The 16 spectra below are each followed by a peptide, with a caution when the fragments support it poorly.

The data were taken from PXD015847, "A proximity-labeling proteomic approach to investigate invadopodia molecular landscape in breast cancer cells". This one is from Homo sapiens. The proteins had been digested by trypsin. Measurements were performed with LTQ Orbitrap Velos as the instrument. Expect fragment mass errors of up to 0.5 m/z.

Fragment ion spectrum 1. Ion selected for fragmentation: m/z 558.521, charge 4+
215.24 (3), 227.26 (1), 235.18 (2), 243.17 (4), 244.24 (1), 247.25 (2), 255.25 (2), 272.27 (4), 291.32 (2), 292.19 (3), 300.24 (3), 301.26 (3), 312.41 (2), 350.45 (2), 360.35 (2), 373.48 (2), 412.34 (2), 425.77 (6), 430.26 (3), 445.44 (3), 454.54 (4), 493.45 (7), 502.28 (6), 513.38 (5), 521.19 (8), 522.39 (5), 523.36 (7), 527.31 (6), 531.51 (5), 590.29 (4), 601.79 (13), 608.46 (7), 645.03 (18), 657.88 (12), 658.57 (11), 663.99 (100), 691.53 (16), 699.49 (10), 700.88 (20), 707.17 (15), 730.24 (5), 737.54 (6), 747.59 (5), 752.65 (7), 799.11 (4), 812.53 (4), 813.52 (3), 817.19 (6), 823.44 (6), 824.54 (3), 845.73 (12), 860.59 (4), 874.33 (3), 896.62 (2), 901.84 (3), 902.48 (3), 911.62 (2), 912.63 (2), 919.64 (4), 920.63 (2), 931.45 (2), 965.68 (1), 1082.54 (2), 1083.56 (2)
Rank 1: not identified
Precursor neutral mass: 2230.055 Da

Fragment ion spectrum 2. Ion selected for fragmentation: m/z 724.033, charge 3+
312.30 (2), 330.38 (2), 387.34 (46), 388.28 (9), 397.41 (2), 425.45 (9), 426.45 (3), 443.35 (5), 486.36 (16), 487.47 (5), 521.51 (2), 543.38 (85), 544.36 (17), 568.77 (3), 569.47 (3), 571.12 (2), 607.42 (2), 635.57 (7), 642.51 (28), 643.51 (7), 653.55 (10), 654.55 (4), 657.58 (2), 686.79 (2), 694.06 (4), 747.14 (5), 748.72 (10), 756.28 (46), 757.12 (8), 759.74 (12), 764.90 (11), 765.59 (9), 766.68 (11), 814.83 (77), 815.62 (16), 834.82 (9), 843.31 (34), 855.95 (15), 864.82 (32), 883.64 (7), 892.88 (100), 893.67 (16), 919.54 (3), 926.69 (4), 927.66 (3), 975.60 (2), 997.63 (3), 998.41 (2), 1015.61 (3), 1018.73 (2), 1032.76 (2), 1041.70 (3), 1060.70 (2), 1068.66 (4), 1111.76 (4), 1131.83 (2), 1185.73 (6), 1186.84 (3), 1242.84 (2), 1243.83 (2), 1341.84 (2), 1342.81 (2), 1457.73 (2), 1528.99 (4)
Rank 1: EISLPILC[+57.0215]NASN[+0.9840]GSAVGVPDR
Confidence: 85%
Other possibilities: EISLPILC[+57.0215]N[+0.9840]ASNGSAVGVPDR, probability 15%
Precursor neutral mass: 2169.077 Da
Fragment ions for the leading candidate:
312.30 b3-H2O
330.38 b3
387.34 y3
388.28 y3+i
425.45 b4-H2O
426.45 b4-H2O+i
443.35 b4
486.36 y4
487.47 y4+i
543.38 y5
544.36 y5+i
635.57 b6-H2O
642.51 y6
643.51 y6+i
653.55 b6
654.55 b6+i
657.58 b12^2
694.06 y14-H2O^2
748.72 b7-H2O
756.28 b15-H2O^2
759.74 y15^2
764.90 b15^2
766.68 b7
814.83 b16^2
843.31 b17^2
864.82 y17^2
883.64 b18-H2O^2
892.88 b18^2
926.69 b8
1041.70 y11-H2O
1111.76 b10
1457.73 b14
1528.99 b15

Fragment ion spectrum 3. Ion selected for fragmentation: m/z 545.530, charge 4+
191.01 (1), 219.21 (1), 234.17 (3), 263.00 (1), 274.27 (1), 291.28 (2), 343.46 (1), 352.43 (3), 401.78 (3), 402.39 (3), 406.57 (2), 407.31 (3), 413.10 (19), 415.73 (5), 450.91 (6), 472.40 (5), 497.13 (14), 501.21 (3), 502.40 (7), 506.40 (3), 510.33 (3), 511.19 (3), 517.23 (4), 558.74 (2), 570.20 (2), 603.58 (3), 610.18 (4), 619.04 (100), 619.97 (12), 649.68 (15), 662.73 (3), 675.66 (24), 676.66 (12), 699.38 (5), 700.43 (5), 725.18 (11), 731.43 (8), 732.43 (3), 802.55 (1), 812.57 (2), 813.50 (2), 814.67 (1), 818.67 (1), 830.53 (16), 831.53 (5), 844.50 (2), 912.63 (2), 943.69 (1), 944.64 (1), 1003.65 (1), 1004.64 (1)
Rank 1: C[+57.0215]LKDDVVLPALHFHQGDSK
Confidence: 99%
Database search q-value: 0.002
Precursor neutral mass: 2178.091 Da
Fragment ions:
234.17 y2
402.39 b3
413.10 y11^3
415.73 b7^2
472.40 b8^2
619.04 y11^2
649.68 b17^3
675.66 y12^2
725.18 y13^2
731.43 b6
732.43 b6+i
813.50 b7-NH3
814.67 b7-NH3+i
830.53 b7
831.53 b7+i

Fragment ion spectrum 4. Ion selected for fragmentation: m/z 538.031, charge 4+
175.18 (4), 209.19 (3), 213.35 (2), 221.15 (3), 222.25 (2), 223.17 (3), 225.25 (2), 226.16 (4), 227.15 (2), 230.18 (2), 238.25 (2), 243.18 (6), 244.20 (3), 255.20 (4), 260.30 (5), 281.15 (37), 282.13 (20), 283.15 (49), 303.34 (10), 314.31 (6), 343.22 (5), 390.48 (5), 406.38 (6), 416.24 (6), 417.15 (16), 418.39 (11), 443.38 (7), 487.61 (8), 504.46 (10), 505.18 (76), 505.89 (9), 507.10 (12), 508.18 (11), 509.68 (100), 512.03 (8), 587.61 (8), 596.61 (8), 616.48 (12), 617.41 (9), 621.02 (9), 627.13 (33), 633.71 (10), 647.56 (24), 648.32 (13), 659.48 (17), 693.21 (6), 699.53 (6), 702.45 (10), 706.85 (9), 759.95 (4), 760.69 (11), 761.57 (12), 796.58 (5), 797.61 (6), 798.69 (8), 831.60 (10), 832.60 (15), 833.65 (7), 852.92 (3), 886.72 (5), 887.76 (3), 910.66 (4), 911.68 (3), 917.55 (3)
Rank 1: LFQ[+0.9840]VQGTGANNTKAFEVPAR
Confidence: 35%
Other possibilities: LFQVQ[+0.9840]GTGANNTKAFEVPAR, probability 30%; LFQVQGTGANN[+0.9840]TKAFEVPAR, probability 10%; LFQVQGTGAN[+0.9840]NTKAFEVPAR, probability 10%
Precursor neutral mass: 2148.095 Da
Fragment ions for the leading candidate:
175.18 y1
243.18 b2-H2O
343.22 y3
509.68 b10^2
587.61 y17^3
659.48 y12^2
832.60 b8
833.65 b8+i
917.55 y8

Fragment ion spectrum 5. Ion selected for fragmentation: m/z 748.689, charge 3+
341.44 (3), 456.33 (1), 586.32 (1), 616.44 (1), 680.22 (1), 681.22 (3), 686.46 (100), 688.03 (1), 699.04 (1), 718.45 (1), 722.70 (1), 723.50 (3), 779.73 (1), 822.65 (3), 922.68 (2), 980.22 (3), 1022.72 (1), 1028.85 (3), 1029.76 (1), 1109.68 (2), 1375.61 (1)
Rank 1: TSPN[+0.9840]GNDTSSVSGWGDPKPALR
Confidence: 35%
Other possibilities: TSPNGN[+0.9840]DTSSVSGWGDPKPALR, probability 5%
Precursor neutral mass: 2243.045 Da
Fragment ions for the leading candidate:
341.44 y6^2
456.33 y4
681.22 y6
686.46 y20^3
980.22 y19^2
1028.85 y20^2

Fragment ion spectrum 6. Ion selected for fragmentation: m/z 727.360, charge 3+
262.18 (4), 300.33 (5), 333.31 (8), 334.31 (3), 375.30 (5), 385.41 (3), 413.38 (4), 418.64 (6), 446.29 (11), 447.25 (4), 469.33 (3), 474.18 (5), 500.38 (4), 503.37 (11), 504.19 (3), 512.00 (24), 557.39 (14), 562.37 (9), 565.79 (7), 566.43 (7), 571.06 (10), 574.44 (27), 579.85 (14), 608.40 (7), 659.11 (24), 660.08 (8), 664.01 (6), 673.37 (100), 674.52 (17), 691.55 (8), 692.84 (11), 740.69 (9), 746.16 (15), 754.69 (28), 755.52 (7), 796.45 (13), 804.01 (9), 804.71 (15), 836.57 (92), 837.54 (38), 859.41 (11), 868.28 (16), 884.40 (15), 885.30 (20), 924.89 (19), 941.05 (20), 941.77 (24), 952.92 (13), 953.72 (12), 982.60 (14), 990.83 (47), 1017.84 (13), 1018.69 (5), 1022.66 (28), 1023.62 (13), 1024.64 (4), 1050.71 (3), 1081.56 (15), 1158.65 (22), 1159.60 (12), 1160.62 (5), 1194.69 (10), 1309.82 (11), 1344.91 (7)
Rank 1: AEVIDKN[+0.9840]SGGWWYVQIGEK
Confidence: 85%
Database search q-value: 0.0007
Precursor neutral mass: 2179.058 Da
Fragment ions:
300.33 b3
333.31 y3
385.41 a4
413.38 b4
446.29 y4
447.25 y4+i
500.38 a5
512.00 y8^2
557.39 y5-NH3
571.06 b11-H2O^2
574.44 y5
579.85 b11^2
664.01 b12-H2O^2
804.01 b14^2
836.57 y7
837.54 y7+i
868.28 b15^2
884.40 y15^2
924.89 b16^2
941.05 y16^2
952.92 b17^2
990.83 y17^2
1017.84 b18^2
1022.66 y8
1023.62 y8+i
1158.65 b11
1159.60 b11+i
1344.91 b12

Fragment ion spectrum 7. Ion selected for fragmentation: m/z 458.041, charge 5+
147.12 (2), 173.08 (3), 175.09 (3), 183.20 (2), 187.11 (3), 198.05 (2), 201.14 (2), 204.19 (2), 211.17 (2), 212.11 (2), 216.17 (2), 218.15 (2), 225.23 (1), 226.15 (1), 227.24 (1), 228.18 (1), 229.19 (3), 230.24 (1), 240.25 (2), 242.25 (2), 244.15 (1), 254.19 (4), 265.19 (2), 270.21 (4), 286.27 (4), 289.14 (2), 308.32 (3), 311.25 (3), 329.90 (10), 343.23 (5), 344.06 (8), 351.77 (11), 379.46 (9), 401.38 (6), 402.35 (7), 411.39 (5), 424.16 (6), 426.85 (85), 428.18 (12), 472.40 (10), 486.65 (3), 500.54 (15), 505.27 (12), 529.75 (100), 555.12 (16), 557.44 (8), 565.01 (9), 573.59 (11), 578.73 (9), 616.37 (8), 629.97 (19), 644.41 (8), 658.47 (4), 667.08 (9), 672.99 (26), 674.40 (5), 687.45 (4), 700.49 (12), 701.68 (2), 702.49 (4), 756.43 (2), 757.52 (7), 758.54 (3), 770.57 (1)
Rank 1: [+42.0106]-M[+15.9949]GPGATAGGAEKSNVKIQSTPVK
Confidence: 75%
Other possibilities: [+42.0106]-MGP[+15.9949]GATAGGAEKSNVKIQSTPVK, probability 10%
Precursor neutral mass: 2285.169 Da
Fragment ions for the leading candidate:
401.38 b4
472.40 b5
500.54 y9^2
529.75 y15^3
557.44 y10^2
573.59 b6
616.37 a7
644.41 b7 or b14^2

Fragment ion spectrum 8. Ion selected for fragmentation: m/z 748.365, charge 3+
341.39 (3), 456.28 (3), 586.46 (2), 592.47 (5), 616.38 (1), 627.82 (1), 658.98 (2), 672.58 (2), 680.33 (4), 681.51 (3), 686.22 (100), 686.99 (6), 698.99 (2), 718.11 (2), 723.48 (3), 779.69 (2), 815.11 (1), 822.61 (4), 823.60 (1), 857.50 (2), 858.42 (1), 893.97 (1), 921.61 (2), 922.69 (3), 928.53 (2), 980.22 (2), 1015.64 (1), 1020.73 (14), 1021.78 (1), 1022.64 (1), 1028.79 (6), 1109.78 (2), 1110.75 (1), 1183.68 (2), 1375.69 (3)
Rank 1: TSPNGNDTSSVSGWGDPKPALR
Confidence: 30%
Other possibilities: AAGFPAGQVPGSGMAALGGC[+57.0215]PR[+0.9840]GR, probability 10%
Precursor neutral mass: 2242.073 Da
Fragment ions for the leading candidate:
456.28 y4
592.47 y11^2
686.22 b7
779.69 y15^2
922.69 y18^2
1183.68 y11

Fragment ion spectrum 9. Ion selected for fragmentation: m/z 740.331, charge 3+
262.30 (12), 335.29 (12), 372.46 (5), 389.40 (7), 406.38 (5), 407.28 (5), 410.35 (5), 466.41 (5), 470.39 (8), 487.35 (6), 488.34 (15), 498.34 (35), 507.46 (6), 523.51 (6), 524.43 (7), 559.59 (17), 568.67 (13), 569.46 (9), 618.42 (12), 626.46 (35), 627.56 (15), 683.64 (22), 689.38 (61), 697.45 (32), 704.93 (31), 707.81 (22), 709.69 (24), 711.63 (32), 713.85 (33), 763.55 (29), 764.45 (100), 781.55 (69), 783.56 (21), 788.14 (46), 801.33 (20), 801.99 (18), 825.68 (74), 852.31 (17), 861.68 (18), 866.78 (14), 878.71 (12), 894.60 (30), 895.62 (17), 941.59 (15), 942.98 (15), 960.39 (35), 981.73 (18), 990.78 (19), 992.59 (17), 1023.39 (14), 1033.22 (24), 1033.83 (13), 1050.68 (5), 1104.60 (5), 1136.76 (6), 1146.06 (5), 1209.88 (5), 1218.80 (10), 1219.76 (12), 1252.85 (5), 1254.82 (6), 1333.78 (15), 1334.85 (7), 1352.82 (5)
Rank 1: FIQQTYPSGGE[+57.0215]EQAQYC[+57.0215]R
Confidence: 35%
Other possibilities: FIQQTYPSGGEE[+57.0215]QAQYC[+57.0215]R, probability 35%
Precursor neutral mass: 2217.971 Da
Fragment ions for the leading candidate:
335.29 y2
372.46 b3-NH3
389.40 b3
498.34 y3
618.42 b5
626.46 y4
627.56 y4+i
697.45 y5
763.55 b6-H2O
764.45 b6-NH3
781.55 b6
801.33 y13^2
825.68 y6
852.31 y14^2
861.68 b15^2
878.71 b7
942.98 b16^2
1023.39 b17^2
1254.82 y10

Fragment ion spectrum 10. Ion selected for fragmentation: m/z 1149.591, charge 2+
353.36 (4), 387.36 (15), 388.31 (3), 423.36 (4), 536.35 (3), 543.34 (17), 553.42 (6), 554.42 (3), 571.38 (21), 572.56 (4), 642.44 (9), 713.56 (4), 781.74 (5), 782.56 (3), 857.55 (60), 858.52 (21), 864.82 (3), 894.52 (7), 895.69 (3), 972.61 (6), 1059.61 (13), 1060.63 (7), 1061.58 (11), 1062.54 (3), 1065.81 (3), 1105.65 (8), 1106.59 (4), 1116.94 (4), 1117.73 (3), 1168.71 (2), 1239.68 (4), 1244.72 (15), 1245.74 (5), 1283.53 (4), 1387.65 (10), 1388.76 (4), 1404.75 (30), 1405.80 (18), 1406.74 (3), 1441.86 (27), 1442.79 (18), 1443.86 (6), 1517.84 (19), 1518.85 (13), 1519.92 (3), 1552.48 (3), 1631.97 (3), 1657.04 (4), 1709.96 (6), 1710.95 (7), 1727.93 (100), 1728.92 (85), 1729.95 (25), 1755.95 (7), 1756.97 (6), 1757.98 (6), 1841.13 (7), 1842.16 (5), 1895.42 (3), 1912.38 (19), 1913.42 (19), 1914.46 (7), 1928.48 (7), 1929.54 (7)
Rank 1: KEISLPILC[+57.0215]NASN[+0.9840]GSAVGVPDR
Confidence: 99%
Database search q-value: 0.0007
Precursor neutral mass: 2297.167 Da
Fragment ions:
353.36 b3-H2O
387.36 y3
388.31 y3+i
543.34 y5
553.42 b5-H2O
571.38 b5
572.56 b5+i
642.44 y6
713.56 y7
857.55 y9
858.52 y9+i
894.52 b8
895.69 b8+i
972.61 y10
1059.61 y11
1060.63 y11+i
1168.71 b10
1239.68 b11
1244.72 y13
1245.74 y13+i
1387.65 y14-NH3
1388.76 y14-NH3+i
1404.75 y14
1405.80 y14+i
1441.86 b13
1442.79 b13+i
1517.84 y15
1518.85 y15+i
1657.04 b16
1709.96 y17-H2O
1710.95 y17-NH3
1727.93 y17
1728.92 y17+i
1755.95 b17
1756.97 b17+i
1841.13 y18
1842.16 y18+i

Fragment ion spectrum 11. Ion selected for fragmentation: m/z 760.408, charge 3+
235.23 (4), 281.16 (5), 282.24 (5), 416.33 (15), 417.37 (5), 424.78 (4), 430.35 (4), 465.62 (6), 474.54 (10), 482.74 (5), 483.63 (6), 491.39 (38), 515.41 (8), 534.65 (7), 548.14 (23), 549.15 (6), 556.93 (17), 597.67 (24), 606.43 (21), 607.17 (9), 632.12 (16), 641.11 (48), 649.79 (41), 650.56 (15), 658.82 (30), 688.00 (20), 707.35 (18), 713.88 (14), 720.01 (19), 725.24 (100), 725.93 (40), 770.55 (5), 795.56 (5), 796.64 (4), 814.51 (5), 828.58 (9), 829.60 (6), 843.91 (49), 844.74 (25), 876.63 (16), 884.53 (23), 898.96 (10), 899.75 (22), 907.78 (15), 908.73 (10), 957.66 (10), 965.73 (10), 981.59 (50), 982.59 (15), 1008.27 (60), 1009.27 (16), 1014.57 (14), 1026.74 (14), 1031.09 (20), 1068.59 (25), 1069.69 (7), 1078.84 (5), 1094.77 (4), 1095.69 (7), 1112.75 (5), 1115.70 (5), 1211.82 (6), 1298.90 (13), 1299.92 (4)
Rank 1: QVAVRPQSVFVSPPPKDNNLS
Confidence: 99%
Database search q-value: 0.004
Precursor neutral mass: 2278.202 Da
Fragment ions:
281.16 b3-H2O
430.35 y4-NH3
483.63 b9^2
491.39 y9^2
548.14 b10-H2O^2
556.93 b10^2
597.67 b11-H2O^2
606.43 b11^2
641.11 b12-H2O^2
649.79 b12^2 or b18^3
688.00 b19^3
707.35 y13^2
770.55 y7-NH3
795.56 b15^2
884.53 y8
981.59 y9
982.59 y9+i
1026.74 y19^2
1031.09 b19^2
1068.59 y10
1069.69 y10+i
1078.84 b20-H2O^2
1094.77 b10-H2O
1095.69 b10-NH3
1112.75 b10
1211.82 b11
1298.90 b12
1299.92 b12+i

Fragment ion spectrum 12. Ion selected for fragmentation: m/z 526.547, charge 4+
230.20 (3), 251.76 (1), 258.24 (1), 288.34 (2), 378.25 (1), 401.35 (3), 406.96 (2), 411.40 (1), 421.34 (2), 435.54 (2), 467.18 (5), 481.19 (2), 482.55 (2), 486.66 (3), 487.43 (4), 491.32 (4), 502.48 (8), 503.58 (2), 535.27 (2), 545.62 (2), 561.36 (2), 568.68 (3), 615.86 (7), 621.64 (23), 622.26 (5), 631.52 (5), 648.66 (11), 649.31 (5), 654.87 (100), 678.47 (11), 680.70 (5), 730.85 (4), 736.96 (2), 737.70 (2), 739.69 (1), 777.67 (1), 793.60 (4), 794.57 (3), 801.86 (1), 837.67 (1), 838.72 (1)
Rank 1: [+57.0215]-AAVGRPLDKHEGALETLLR
Confidence: 25%
Other possibilities: AAVGRPLD[+57.0215]KHEGALETLLR, probability 20%; AAVGRPLDKH[+57.0215]EGALETLLR, probability 10%; AAVGRPLDKHE[+57.0215]GALETLLR, probability 10%
Precursor neutral mass: 2102.159 Da
Fragment ions for the leading candidate:
288.34 y2
401.35 y3
502.48 y4
503.58 y4+i
631.52 y5
680.70 b13^2
736.96 b14^2

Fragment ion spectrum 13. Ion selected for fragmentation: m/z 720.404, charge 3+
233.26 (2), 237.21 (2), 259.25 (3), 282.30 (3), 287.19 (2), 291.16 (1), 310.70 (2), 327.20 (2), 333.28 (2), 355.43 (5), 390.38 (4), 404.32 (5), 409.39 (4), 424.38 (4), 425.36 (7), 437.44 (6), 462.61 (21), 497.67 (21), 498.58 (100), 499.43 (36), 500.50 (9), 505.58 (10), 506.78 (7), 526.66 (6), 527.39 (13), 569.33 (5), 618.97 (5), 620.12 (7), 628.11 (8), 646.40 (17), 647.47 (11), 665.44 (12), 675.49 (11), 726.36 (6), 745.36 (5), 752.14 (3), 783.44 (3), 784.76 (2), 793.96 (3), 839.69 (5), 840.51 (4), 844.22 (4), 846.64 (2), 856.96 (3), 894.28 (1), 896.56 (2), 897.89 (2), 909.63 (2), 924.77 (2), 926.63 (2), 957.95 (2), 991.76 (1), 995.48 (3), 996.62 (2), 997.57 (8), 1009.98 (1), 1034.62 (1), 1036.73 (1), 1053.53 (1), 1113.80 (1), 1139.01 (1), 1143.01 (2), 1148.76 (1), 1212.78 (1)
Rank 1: none found
Precursor neutral mass: 2158.190 Da

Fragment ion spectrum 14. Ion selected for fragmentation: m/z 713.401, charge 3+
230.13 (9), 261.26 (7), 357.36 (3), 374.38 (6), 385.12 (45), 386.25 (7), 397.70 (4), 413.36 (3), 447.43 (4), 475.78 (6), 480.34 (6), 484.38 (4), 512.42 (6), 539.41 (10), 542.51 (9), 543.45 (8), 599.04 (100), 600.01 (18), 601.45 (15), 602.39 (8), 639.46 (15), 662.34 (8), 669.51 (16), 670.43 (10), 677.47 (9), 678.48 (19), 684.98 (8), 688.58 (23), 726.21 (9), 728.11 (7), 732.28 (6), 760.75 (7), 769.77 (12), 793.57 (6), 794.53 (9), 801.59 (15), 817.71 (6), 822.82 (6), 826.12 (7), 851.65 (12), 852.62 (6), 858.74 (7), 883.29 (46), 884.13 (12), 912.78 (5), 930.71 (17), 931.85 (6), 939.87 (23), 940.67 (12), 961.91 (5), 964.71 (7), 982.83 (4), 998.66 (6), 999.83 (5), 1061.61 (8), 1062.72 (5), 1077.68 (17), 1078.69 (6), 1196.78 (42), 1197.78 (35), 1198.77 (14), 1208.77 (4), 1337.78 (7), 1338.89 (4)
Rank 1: LAGPVEIIGNIMEISNLLNK
Confidence: 90%
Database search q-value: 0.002
Precursor neutral mass: 2137.181 Da
Fragment ions:
261.26 y2
357.36 y3-NH3
374.38 y3
539.41 b11^2 or a6
601.45 y5
669.51 b13^2
688.58 y6
726.21 b14^2
769.77 b15^2
793.57 b8
801.59 y7
817.71 b16-H2O^2
883.29 b17^2
930.71 y8 or b18-H2O^2
939.87 b18^2
964.71 b10
1061.61 y9
1062.72 y9+i
1077.68 b11
1078.69 b11+i
1208.77 b12
1337.78 b13
1338.89 b13+i

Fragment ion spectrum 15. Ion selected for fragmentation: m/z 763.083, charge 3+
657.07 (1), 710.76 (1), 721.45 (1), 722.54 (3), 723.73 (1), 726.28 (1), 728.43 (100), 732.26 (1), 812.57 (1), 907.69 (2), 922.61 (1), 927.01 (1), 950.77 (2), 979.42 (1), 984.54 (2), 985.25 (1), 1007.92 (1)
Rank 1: none found
Precursor neutral mass: 2286.227 Da

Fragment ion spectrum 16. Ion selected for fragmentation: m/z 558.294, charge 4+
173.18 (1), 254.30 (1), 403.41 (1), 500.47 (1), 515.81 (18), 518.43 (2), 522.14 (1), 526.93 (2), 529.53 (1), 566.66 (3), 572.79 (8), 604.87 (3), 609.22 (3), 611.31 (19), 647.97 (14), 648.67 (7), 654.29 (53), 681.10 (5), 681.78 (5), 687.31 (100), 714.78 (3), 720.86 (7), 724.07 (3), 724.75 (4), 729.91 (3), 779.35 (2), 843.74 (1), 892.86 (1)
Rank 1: not identified
Precursor neutral mass: 2229.147 Da